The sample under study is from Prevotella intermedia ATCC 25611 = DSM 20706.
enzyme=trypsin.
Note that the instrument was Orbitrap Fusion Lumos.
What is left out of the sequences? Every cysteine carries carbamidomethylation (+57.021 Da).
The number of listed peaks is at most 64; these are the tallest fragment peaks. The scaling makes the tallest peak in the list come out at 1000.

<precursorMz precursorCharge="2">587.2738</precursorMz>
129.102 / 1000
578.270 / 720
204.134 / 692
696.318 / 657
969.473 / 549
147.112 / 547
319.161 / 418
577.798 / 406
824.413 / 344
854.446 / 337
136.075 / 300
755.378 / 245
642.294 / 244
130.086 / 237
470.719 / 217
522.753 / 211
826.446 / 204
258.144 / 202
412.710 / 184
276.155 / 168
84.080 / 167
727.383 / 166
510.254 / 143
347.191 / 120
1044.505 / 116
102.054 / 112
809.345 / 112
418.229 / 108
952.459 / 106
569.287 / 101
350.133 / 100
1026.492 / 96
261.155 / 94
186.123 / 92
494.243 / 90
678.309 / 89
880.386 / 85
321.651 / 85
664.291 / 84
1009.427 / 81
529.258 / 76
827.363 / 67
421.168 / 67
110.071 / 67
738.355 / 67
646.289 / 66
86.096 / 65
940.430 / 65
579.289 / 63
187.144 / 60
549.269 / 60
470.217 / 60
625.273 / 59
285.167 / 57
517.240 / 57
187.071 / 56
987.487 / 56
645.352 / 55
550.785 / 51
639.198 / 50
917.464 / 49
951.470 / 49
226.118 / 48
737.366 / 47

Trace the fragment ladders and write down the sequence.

The precursor at m/z 587.2738 with charge 2+ has a neutral mass of 1172.533 Da.

y series, read from the C-terminus, beginning at water plus a proton (19.018):
y1 147.112: +128.094 = K
y2 276.155: +129.043 = E
y3 347.191: +71.036 = A
y4 510.254: +163.063 = Y
y? 696.318: +186.064 = a gap that may be W, or A + D, or E + G (this step gives no order)
y? 824.413: +128.095 = K
y? 1044.505: +220.092 = a gap that may be G + Y (this step gives no order)
From the final y ion to the whole peptide (MH+): 129.04 = E

Reading from the N-terminal end, the b series starts at a proton (1.007):
b? 187.071: +186.064 = a gap that may be W, or A + D, or E + G (this step gives no order)
b? 350.133: +163.062 = Y
b? 664.291: +314.158 = a gap that may be K + W (this step gives no order)
b? 827.363: +163.072 = Y
Spacing between the final b ion and MH+ minus water: 328.17 = a gap that this step does not resolve

Joining the ladders at b 187.071 and y 1044.505: 57.03 = G

Together the steps give EGYK[186.064 Da]YAEK, with each open stretch written as its mass.

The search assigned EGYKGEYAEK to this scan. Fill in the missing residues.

Gap 186.064 -> GE (186.064)
Peptide mass: 1172.535 Da (calculated).

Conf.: 0.99
Assignments:
immonium K-NH3 84.080
a1 102.054
y1-H2O 129.102
y1-NH3 130.086
immonium Y 136.075
y1 147.112
int KG 186.123
b2 187.071
y2-H2O 258.144
y2 276.155
y3 347.191
b3 350.133
y7²⁺ 412.710
int GEYA 421.168
y8²⁺ 494.243
y4 510.254
b5-H2O 517.240
y9²⁺ 522.753
prec-H2O²⁺ 578.270
b6 664.291
y6-H2O 678.309
y6 696.318
b7-H2O 809.345
y7 824.413
b7 827.363
b8-H2O 880.386
y8-H2O 969.473
b9-H2O 1009.427
y9-H2O 1026.492
y9 1044.505
Looks chimeric with: QRENNLVDGK, charge 2, m/z 586.80; its peaks: y2 204.134, b2 285.167, y3 319.161, y4 418.229, b5 642.294, y6 645.352, b6 755.378, b7 854.446